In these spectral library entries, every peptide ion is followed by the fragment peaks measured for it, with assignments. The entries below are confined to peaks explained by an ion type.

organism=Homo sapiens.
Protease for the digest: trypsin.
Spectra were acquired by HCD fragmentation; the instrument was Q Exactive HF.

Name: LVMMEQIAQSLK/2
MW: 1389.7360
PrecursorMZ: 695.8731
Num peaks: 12
129.102 37 y1-H2O
130.087 19 y1-NH3
147.113 33 y1
185.164 100 a2
213.159 91 b2
344.201 24 b3
546.324 45 y5
770.438 15 y7-NH3
787.464 31 y7
916.509 52 y8
1047.545 47 y9
1178.596 58 y10
Match confidence: 99%